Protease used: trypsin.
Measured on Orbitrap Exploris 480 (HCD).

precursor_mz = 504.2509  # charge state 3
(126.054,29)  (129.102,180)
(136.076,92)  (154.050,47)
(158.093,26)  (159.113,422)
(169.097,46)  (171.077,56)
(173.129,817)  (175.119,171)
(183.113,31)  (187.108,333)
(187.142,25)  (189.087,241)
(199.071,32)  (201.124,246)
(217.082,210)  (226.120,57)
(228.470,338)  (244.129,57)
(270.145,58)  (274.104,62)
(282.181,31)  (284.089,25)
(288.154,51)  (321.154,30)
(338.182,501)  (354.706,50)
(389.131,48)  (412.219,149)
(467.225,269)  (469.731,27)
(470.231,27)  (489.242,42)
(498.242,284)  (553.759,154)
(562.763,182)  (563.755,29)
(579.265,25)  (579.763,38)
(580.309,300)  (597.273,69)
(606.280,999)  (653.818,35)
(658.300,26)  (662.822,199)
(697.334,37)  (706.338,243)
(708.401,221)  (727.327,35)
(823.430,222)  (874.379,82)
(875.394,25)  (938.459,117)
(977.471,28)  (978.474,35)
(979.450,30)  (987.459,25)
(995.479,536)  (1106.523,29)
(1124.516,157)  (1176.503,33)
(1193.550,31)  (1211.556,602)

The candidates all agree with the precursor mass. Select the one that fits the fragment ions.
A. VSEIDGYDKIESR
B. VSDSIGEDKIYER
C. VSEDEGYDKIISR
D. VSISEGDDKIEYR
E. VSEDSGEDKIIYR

D (VSISEGDDKIEYR). Totals of matched b and y ions: 4 for A, 10 for B, 4 for C, 19 for D and 5 for E.

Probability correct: 99%
Fragment assignments:
- 136.076: imm. Y
- 158.093: y1-NH3
- 159.113: a2
- 169.097: b2-H2O
- 173.129: int. SI-CO
- 175.119: y1
- 183.113: int. SI-H2O
- 187.108: b2
- 189.087: int. SE-CO
- 199.071: int. SE-H2O
- 201.124: int. SI
- 217.082: int. SE
- 244.129: int. DK
- 270.145: int. SIS-H2O
- 274.104: int. SEG
- 282.181: b3-H2O
- 288.154: int. SIS
- 321.154: y2-NH3
- 338.182: y2
- 354.706: y5++
- 389.131: int. SEGD
- 412.219: y6++
- 467.225: y3
- 469.731: y7++
- 470.231: y7++ 13C
- 489.242: y8-H2O++
- 498.242: y8++
- 553.759: y9-H2O++
- 562.763: y9++
- 580.309: y4
- 597.273: y10-H2O++
- 606.280: y10++
- 653.818: y11-H2O++
- 662.822: y11++
- 697.334: y12-H2O++
- 706.338: y12++
- 708.401: y5
- 823.430: y6
- 938.459: y7
- 977.471: y8-H2O
- 995.479: y8
- 1106.523: y9-H2O
- 1124.516: y9
- 1193.550: y10-H2O
- 1211.556: y10